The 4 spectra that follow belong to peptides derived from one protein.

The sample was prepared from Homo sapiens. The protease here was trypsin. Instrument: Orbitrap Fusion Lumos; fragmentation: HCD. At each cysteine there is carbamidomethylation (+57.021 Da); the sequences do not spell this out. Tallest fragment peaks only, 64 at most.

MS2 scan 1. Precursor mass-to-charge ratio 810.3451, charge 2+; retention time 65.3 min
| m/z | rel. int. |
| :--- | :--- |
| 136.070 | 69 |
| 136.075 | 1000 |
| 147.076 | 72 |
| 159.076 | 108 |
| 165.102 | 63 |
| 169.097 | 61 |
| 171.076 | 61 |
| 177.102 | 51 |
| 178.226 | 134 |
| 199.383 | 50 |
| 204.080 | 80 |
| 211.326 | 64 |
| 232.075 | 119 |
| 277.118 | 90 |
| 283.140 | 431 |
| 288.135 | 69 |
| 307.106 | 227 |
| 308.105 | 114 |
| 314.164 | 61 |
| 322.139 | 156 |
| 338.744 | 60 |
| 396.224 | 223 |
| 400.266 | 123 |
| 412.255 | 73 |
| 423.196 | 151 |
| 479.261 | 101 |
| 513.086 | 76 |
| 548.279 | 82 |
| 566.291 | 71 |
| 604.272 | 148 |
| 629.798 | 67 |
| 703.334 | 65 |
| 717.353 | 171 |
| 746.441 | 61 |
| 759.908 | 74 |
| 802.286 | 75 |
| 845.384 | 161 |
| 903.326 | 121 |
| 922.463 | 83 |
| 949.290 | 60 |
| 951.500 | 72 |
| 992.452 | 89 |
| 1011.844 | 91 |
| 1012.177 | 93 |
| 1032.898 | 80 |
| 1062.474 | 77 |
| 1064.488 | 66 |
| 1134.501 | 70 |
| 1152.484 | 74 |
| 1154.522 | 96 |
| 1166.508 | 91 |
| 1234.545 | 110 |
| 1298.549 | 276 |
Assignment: SAYPGQITSNM(ox)FCAG
ID confidence: 99%
Other candidates: none
Ion assignments:
136.075: imm Y
147.076: y2
159.076: b2
283.140: int PGQ
307.106: y3
322.139: b3
396.224: int PGQI
604.272: b6
717.353: b7
802.286: y7
903.326: y8
1166.508: b11
1234.545: y12-CH4SO
1298.549: y12

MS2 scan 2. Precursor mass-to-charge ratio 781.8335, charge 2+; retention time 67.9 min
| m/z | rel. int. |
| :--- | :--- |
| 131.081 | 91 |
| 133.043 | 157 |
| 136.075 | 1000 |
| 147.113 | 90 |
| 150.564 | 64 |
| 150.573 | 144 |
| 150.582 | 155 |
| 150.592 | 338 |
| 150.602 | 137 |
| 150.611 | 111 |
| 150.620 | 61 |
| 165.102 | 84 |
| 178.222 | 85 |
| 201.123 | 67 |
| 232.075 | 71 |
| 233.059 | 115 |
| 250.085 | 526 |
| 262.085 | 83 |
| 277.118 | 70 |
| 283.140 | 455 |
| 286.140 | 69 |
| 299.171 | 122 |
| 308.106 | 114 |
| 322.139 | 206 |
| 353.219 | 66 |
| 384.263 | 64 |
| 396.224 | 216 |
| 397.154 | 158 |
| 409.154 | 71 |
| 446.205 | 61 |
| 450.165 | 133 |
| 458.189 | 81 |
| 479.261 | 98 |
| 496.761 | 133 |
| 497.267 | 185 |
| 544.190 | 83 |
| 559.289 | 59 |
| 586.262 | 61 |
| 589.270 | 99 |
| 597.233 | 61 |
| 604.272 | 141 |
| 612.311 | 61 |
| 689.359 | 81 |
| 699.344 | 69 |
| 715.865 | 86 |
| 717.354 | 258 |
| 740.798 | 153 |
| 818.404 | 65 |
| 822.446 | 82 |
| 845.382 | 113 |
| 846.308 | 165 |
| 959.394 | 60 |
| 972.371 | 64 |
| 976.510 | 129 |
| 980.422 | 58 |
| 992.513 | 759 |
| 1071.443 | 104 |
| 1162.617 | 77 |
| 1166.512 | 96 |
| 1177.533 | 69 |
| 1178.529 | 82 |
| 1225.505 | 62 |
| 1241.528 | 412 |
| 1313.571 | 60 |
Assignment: SAYPGQITSNM(ox)FCA
ID confidence: 99%
Other candidates: none
Ion assignments:
131.081: a2
133.043: imm C(cam)
136.075: imm Y
232.075: y2-H2O
250.085: y2
283.140: int PGQ
299.171: int GQI
322.139: b3
396.224: int PGQI
397.154: y3
409.154: int NM(ox)F
446.205: int YPGQ
450.165: int TSNM(ox)
544.190: y4
586.262: b6-H2O
604.272: b6
689.359: a7
699.344: b7-H2O
717.354: b7
818.404: b8
846.308: y7
959.394: y8
1166.512: b11
1177.533: y11-CH4SO
1178.529: y11-CH4SO M+1
1241.528: y11
1313.571: b12

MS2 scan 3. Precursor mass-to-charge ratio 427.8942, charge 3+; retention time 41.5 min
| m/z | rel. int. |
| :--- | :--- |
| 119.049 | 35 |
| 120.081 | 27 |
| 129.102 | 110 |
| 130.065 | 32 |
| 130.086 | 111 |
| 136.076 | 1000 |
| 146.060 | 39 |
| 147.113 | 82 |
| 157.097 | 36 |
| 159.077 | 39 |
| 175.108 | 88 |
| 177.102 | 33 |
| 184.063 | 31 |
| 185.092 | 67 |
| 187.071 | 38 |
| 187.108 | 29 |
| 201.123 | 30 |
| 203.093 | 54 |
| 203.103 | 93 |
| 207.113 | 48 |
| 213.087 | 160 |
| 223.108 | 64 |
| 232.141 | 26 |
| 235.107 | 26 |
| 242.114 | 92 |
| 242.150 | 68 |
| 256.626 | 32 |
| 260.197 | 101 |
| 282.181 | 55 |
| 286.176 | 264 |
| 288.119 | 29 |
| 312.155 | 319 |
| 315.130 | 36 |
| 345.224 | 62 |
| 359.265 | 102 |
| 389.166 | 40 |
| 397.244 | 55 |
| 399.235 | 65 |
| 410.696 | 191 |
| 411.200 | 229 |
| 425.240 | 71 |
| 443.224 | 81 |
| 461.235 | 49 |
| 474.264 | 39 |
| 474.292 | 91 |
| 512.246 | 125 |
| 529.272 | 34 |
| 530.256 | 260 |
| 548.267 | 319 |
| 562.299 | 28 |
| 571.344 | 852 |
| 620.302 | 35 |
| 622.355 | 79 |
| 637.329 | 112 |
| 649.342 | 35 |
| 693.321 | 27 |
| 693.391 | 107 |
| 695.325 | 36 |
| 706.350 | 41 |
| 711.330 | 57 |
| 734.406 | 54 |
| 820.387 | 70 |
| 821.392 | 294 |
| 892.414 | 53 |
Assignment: KSSGTSYPDVLK
ID confidence: 99%
Other candidates: none
Ion assignments:
129.102: y1-H2O
130.086: y1-NH3
136.076: imm Y
147.113: y1
159.077: int GT
185.092: int PD-CO
213.087: int PD
260.197: y2
286.176: y5 2+
312.155: int PDV
359.265: y3
425.240: int PDVL
443.224: b5-H2O
461.235: b5
474.292: y4
530.256: b6-H2O
548.267: b6
571.344: y5
693.321: b7-H2O
711.330: b7
734.406: y6

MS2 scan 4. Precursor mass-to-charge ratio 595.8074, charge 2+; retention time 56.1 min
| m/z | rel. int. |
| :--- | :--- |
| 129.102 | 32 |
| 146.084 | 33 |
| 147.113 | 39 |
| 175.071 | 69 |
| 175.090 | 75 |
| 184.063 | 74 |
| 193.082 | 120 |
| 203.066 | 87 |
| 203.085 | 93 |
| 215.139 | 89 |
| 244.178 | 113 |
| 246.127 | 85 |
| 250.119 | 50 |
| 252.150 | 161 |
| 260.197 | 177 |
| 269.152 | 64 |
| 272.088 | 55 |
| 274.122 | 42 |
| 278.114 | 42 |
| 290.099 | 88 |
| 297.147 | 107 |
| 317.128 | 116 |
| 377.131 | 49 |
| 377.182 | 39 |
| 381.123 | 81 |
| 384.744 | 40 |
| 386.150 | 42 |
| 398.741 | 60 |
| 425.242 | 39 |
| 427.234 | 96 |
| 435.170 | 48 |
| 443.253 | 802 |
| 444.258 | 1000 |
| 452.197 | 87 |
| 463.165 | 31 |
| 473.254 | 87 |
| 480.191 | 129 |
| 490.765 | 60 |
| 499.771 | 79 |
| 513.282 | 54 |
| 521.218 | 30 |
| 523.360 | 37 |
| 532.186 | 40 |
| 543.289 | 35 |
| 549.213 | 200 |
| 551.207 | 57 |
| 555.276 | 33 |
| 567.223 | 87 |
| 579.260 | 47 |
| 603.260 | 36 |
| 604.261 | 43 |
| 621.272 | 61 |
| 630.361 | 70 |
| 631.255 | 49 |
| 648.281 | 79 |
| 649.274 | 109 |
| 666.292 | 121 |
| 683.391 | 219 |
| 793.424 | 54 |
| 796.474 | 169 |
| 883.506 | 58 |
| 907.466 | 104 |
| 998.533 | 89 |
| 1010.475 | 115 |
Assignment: CLKAPILSDSS
ID confidence: 99%
Other candidates: none
Ion assignments:
175.071: y2-H2O
193.082: y2
246.127: a2
274.122: b2
290.099: y3-H2O
377.131: y4-H2O
398.741: b7 2+
473.254: b4
490.765: b9-H2O 2+
499.771: b9 2+
543.289: b10 2+
683.391: b6
796.474: b7
883.506: b8
998.533: b9

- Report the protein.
  Serine protease 1 (PRSS1, P00760, Bos taurus).

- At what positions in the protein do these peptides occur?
  KSSGTSYPDVLK (148-159), CLKAPILSDSS (160-170), SAYPGQITSNMFCA (173-186), SAYPGQITSNMFCAG (173-187).

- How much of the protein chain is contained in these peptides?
  38 of 246 residues covered (15%).